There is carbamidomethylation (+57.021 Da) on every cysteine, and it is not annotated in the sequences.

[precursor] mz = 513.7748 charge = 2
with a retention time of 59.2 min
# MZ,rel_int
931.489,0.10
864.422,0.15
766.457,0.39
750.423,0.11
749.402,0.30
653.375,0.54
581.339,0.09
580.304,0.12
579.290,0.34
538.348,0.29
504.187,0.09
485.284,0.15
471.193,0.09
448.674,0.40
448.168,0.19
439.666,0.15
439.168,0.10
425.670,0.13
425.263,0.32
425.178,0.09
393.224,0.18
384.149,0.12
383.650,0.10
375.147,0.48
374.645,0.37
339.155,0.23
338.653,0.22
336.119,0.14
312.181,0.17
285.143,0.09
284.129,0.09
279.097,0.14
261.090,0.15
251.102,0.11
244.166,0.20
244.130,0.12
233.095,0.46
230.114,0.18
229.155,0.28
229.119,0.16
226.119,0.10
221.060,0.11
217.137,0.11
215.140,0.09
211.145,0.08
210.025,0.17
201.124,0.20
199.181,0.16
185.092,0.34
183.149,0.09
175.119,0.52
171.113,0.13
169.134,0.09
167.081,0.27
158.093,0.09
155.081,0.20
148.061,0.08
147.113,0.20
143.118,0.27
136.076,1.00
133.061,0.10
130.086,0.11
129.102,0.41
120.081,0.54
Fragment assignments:
* 175.119 = y1
* 312.181 = y2
* 425.263 = y3
* 538.348 = y4
* 653.375 = y5
* 766.457 = y6
* 261.090 = b2
* 158.093 = y1-17
* 471.193 = b4-18
* 233.095 = a2
Peptide call: EMLDILHR (prob. 99%)
Formula: C44H75N13O13S
Calculated mass: 1025.5328 Da
Precursor mass error: +2.2 ppm
Explained intensity: 22%
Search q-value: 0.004
Measured neutral mass: 1025.535 Da
Order not shown by the fragments: E1-M2

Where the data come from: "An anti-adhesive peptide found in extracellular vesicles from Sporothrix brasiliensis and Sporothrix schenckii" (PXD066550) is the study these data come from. Sampled organism(s): Sporothrix sp. Cleavage enzyme: trypsin. Spectra were recorded on Orbitrap Exploris 480 using HCD fragmentation.